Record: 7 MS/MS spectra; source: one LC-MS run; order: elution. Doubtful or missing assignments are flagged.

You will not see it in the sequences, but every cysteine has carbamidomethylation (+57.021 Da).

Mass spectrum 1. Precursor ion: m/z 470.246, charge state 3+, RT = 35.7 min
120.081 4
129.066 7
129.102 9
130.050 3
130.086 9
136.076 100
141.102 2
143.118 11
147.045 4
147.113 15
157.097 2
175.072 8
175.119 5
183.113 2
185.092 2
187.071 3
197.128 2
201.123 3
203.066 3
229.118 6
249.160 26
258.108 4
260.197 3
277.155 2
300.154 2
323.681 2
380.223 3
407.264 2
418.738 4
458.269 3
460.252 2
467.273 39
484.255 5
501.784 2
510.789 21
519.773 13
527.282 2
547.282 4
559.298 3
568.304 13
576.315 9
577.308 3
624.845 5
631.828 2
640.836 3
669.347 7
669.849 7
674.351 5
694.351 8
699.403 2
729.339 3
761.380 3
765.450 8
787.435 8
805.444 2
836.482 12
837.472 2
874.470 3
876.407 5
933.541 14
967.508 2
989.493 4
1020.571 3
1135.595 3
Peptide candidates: not identified
Measured neutral mass: 1407.716 Da

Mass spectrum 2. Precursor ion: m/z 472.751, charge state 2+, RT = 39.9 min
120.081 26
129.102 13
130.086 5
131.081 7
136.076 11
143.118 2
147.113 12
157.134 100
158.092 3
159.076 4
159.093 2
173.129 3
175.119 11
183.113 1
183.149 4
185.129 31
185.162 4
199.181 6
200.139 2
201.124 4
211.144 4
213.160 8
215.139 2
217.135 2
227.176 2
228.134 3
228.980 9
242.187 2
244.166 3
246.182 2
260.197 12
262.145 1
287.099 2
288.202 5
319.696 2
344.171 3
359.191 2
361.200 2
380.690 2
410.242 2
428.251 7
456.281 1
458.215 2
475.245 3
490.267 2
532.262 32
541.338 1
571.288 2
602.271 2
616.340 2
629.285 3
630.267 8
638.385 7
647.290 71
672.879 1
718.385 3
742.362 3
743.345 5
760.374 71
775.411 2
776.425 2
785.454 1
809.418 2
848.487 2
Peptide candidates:
1. AILDGNWR, probability 98%
Mods: none | Bond coverage: 6 of 7 | Measured neutral mass: 943.487 Da
Explained peaks:
a2 157.134
y1-NH3 158.092
imm(W) 159.093
y1 175.119
b2 185.129
int(IL-CO) 199.181
int(IL) 227.176
int(DGN) 287.099
y2-NH3 344.171
y2 361.200
y6++ 380.690
y3-NH3 458.215
y3 475.245
y4 532.262
y5-H2O 629.285
y5-NH3 630.267
y5 647.290
y6-H2O 742.362
y6-NH3 743.345
y6 760.374

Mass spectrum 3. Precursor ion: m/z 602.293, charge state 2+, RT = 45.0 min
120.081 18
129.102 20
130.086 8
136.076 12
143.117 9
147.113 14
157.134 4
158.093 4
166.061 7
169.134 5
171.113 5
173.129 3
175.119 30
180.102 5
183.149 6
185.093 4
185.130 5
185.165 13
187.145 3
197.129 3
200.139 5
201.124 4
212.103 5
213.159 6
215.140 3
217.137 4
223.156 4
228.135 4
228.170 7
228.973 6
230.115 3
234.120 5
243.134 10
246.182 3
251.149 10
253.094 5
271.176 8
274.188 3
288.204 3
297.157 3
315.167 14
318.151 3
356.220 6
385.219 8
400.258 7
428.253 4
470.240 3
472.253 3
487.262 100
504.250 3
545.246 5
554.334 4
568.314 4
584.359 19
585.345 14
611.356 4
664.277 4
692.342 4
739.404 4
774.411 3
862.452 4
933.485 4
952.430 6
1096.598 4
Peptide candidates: no reliable match
Measured neutral mass: 1202.571 Da

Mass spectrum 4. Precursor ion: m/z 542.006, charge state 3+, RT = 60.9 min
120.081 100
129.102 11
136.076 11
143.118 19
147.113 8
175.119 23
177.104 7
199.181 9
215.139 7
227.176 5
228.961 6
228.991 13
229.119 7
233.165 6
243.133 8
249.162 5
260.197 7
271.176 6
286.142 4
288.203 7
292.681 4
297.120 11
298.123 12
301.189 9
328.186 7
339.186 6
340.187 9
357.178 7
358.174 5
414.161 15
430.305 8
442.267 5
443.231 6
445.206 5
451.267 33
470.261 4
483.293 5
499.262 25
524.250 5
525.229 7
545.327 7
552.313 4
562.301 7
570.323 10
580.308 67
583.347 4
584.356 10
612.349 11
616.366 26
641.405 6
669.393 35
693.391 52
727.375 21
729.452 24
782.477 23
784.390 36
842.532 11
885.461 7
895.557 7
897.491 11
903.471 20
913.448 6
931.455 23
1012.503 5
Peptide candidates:
1. SVKPGSIILLADGLIK, probability 99%
Mods: none | Bond coverage: 8 of 15 | Measured neutral mass: 1622.996 Da
Explained peaks:
y1-H2O 129.102
y1 147.113
y2 260.197
int(DGL) 286.142
int(LADG) 357.178
y4 430.305
b5-H2O 451.267
y5 545.327
y6 616.366
b7 669.393
y7 729.452
b8 782.477
y8 842.532
b9 895.557

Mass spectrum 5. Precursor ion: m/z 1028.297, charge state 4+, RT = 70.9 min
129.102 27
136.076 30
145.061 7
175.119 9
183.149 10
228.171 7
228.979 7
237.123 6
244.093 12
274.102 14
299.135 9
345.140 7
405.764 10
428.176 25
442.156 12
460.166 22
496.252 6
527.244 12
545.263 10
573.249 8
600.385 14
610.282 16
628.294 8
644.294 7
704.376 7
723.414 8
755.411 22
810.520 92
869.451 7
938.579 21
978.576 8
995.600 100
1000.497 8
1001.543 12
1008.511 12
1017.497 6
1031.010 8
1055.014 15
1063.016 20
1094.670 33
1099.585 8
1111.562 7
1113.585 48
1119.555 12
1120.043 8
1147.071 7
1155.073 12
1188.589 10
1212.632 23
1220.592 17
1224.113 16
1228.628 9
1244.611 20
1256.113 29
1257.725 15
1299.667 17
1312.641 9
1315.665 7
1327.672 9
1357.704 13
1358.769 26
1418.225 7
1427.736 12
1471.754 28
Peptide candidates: no reliable match
Measured neutral mass: 4109.159 Da
Seems to contain ions of: SGEADIAM[Oxidation]AIGVEQMHQSPNPTVVEMIGR, charge 3, m/z 1028.49; its peaks: b2 145.061, y1 175.119, b3 274.102, b4 345.140, b5 460.166, b6 573.249, y6 704.376, y9 1001.543, y12 1299.667, y13 1427.736

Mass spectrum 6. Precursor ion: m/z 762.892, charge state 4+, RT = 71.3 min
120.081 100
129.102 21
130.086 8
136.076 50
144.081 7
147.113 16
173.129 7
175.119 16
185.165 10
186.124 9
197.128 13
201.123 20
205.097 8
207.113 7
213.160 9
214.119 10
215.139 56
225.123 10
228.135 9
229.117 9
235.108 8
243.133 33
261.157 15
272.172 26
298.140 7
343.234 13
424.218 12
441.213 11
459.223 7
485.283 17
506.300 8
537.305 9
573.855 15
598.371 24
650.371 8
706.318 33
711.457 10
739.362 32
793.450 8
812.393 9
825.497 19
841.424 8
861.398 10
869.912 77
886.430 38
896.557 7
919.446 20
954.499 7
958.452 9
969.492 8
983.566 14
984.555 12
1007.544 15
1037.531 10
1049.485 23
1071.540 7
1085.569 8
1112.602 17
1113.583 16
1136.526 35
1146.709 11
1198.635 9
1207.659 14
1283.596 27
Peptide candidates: unidentified
Measured neutral mass: 3047.539 Da

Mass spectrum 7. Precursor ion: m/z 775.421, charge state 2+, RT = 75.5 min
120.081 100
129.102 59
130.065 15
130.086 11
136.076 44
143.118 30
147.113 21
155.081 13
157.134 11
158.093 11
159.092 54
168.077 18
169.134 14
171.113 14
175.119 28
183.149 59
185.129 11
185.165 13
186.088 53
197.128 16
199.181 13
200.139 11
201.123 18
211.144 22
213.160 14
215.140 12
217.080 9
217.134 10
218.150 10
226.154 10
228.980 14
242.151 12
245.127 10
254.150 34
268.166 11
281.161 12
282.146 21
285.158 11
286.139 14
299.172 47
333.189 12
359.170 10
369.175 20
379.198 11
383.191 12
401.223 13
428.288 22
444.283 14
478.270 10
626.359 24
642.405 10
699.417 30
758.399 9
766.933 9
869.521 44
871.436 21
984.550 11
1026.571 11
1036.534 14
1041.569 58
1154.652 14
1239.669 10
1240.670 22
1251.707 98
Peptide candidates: none found
Measured neutral mass: 1548.827 Da

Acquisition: Sample conditions: organism: Metallosphaera javensis; material: whole cells; treatment: none (host monoculture). Digestion: trypsin. The fragmentation method was HCD, and the measurements were made on Orbitrap Exploris 480.